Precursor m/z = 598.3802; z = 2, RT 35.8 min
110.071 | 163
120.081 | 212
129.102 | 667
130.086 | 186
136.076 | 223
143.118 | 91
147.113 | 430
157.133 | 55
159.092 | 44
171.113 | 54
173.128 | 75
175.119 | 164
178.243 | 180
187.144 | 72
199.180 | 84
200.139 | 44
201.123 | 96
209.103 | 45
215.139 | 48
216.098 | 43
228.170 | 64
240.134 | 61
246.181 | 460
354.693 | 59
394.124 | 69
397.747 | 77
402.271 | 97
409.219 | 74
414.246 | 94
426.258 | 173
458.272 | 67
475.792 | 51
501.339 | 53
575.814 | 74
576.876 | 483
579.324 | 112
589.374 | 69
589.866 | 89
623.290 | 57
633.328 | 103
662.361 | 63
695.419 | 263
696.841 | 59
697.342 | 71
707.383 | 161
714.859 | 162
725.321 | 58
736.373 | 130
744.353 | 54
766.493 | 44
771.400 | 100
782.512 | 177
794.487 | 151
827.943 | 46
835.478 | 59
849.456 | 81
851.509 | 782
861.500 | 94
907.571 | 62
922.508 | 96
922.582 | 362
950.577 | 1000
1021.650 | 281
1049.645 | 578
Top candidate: [Carbamyl]-TLRPALVGVVK - weak
Precursor neutral mass: 1194.746 Da
Peak labels:
147.113 y1 +K
246.181 y2 +V
402.271 y4 +GV
501.339 y5 +V
782.512 y8 +PAL
414.246 b3 +[Carbamyl]-TLR
695.419 b6 +PAL
794.487 b7 +V
397.747 b7²⁺
851.509 b8 +G
426.258 b8²⁺
950.577 b9 +V
475.792 b9²⁺
1049.645 b10 +V
129.102 y1-H2O
130.086 y1-NH3
228.170 y2-H2O
240.134 b2-H2O
766.493 a7
922.582 a9
1021.650 a10
589.374 precursor-H2O²⁺
589.866 precursor-NH3²⁺

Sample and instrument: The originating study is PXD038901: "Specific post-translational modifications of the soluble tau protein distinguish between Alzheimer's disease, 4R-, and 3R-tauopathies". Sample from Homo sapiens. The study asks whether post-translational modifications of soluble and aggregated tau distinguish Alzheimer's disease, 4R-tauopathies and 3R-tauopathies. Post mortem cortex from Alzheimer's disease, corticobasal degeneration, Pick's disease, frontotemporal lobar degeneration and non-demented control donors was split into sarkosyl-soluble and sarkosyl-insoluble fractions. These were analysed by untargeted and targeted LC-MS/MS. Experimental condition: material: post mortem brain cortex. For digestion, trypsin was used. Mass spectrometer Orbitrap Fusion Lumos, fragmentation HCD.